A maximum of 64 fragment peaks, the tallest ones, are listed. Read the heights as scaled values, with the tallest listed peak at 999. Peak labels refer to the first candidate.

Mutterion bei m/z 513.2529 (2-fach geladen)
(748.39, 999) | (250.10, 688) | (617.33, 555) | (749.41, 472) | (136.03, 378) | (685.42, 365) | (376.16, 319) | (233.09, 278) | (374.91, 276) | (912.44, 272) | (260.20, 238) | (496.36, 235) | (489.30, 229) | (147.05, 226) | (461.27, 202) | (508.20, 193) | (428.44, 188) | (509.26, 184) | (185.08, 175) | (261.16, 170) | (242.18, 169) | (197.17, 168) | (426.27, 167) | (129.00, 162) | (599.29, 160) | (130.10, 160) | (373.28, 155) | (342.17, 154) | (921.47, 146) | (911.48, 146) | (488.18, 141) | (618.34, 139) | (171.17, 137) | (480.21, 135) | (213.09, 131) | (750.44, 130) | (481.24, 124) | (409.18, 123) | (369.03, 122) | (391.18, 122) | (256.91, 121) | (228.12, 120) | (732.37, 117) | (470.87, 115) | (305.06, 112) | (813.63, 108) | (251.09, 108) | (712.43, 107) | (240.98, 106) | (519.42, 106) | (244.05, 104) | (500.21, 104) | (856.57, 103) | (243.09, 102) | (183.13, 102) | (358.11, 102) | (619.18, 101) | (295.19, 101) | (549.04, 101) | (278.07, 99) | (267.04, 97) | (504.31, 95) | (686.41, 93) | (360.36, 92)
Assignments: 147.05 -> y_1+, 260.20 -> y_2+, 373.28 -> y_3+, 488.18 -> y_4+, 617.33 -> y_5+, 748.39 -> y_6+, 374.91 -> y_6++, 911.48 -> y_7+, 278.07 -> b_2+, 409.18 -> b_3+, 129.00 -> y_1-H2O+, 242.18 -> y_2-H2O+, 391.18 -> b_3-H2O+, 250.10 -> a_2+, 504.31 -> p-H2O++, 136.03 -> immonium Y, 618.34 -> y_5+ 13C, 749.41 -> y_6+ 13C
Best hit: NYMEDLLK
Match probability: 0.99
Alternative assignments: none in contention
Chemical formula: C45H72N10O15S | Explained intensity: 43% | Cleavages seen: 7 of 7 | Measured neutral mass: 1024.491 Da | Residues the ladder does not order: none

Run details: Source organism: Arabidopsis thaliana. Recorded for this sample: treatment: CLE45 peptide; material: roots; dose: 20 nM; time: 3 h treatment; extract: anti-GFP immunoprecipitate, gel lane 15-250 kDa. Protease: trypsin. Measured on Orbitrap Fusion. The fragment scans are low resolution (about ±0.5 m/z).